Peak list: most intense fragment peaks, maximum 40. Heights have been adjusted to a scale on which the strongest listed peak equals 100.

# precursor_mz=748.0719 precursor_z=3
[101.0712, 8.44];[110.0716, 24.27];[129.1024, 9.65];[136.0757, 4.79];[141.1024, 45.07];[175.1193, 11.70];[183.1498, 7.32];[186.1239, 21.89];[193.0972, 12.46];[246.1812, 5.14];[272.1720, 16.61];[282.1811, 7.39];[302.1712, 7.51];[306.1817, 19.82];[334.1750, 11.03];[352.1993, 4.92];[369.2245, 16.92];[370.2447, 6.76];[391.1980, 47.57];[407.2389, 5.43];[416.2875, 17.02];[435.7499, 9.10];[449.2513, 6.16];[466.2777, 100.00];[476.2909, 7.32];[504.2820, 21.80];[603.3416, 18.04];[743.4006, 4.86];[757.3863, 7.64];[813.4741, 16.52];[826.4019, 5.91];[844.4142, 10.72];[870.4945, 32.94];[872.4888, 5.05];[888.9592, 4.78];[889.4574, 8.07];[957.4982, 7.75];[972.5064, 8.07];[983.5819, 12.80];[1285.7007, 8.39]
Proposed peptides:
1. [+57.0215]-KLASQGDSISSQLGPIHPPPR | highly likely, 85%
2. K[+57.0215]LASQGDSISSQLGPIHPPPR | less likely, 5%
The doubt is over which residue is modified.
Chemical formula: C97H160N30O31
Theoretical neutral mass: 2241.1866 Da
Error: +3.2 ppm
Cleavages seen: 14 of 20
Species: Homo sapiens
Observed mass: 2241.194 Da
Fragment ions, taking the likeliest candidate: {"Q immonium": 101.0712, "H immonium": 110.0716, "b2-18^2": 141.1024, "y1": 175.1193, "b1": 186.1239, "y2": 272.1720, "b2-17": 282.1811, "y5^2": 302.1712, "y3-17": 352.1993, "y3": 369.2245, "b3": 370.2447, "y7^2": 407.2389, "y8^2": 435.7499, "y4-17": 449.2513, "y4": 466.2777, "y5": 603.3416, "b7": 757.3863, "y7": 813.4741, "b8-18": 826.4019, "b8": 844.4142, "y8": 870.4945, "b17^2": 888.9592, "b17^2 iso1": 889.4574, "b9": 957.4982, "y19^2": 972.5064, "y9": 983.5819, "y12": 1285.7007}

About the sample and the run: Organisms in this study: Escherichia coli and Homo sapiens. Sample conditions: strain: HEK-293; material: cells; method: Q Exactive, data-dependent HCD, unlabeled. Proteolytic enzyme: trypsin. For these spectra the fragmentation method was HCD.